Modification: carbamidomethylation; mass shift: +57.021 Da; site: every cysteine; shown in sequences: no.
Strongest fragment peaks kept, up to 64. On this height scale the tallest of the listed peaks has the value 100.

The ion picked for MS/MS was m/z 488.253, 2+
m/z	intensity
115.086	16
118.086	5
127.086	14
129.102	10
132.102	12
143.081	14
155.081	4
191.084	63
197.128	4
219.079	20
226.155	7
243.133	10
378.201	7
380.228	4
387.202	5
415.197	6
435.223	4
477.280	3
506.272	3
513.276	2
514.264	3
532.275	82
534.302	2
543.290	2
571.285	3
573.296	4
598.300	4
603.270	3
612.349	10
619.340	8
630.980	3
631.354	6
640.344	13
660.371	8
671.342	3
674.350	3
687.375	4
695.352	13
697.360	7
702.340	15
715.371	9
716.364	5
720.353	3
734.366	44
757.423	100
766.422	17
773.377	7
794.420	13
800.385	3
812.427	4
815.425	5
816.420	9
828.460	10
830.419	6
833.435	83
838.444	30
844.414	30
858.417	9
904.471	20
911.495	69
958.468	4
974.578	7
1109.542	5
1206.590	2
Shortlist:
- M[Oxidation]APKPGPYV (99%)
Theoretical neutral mass: 974.4895 Da | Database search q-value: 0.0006 | Protein: Adenylyl cyclase-associated protein 1 (CAP1, Q01518)
Explained peaks:
- 118.086: y1
- 378.201: y3
- 435.223: y4
- 532.275: y5
- 660.371: y6
- 757.423: y7
- 828.460: y8
- 219.079: b2
- 598.300: b6
- 695.352: b7
- 858.417: b8
- 155.081: b2-CH4SO
- 380.228: b4-CH4SO
- 477.280: b5-CH4SO
- 534.302: b6-CH4SO
- 631.354: b7-CH4SO
- 794.420: b8-CH4SO
- 191.084: a2
- 830.419: a8
- 415.197: internal-PGPY
- 640.344: internal-PKPGPY

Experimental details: Sample conditions: organism: Homo sapiens infected with Mycobacterium bovis BCG; strain: THP-1; material: macrophage-like cells (PMA-differentiated); treatment: infection with BCG-GFP; extract: HLA class I-bound peptides (W6/32 immunoprecipitation); fraction: pooled even HPLC fractions. The analysis was done without digesting the sample with a protease. The instrument used was Orbitrap Fusion Lumos.